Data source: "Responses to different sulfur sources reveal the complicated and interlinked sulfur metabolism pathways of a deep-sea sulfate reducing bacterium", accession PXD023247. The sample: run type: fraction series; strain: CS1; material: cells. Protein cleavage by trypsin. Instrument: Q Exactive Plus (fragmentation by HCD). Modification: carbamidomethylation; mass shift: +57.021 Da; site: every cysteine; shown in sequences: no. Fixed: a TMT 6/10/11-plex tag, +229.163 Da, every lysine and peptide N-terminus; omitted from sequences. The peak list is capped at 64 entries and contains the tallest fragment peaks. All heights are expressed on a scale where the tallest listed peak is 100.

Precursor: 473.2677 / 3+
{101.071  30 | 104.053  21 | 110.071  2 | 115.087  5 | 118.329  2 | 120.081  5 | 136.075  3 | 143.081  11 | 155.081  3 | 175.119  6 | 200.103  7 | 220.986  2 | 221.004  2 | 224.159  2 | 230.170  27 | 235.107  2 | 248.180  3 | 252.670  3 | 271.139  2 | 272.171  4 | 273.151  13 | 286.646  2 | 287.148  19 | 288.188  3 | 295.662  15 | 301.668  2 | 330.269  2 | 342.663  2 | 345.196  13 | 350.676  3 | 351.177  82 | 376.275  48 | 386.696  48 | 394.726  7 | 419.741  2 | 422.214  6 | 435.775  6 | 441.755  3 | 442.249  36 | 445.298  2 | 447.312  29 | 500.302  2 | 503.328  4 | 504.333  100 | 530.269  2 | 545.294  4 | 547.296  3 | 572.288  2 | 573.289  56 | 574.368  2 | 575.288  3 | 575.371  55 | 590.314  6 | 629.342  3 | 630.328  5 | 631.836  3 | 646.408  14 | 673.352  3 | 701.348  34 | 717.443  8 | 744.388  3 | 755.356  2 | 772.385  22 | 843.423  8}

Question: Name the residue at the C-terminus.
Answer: Lysine, i.e. K.

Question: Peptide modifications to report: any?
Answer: No.

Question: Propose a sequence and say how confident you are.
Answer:
* DPMQAAAGAK	0.99

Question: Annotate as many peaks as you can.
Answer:
376.275 y1
447.312 y2
224.159 y2++
504.333 y3
252.670 y3++
575.371 y4
288.188 y4++
646.408 y5
717.443 y6
345.196 b1
442.249 b2
573.289 b3
701.348 b4
772.385 b5
843.423 b6
755.356 b5-NH3
545.294 a3
673.352 a4
744.388 a5
115.087 int(AA-CO)
143.081 int(AA)
200.103 int(QA)
271.139 int(QAA)
101.071 Q immonium
104.053 M immonium
230.170 tag ion

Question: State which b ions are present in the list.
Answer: b1, b2, b3, b4, b5 and b6.

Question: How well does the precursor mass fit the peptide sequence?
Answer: The error is +0.8 ppm relative to the theoretical m/z of 473.2673.

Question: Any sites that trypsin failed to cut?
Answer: No site was missed.

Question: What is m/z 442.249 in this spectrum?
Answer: The ion b2 accounts for m/z 442.249: the first 2 residues (DP), charge 1+.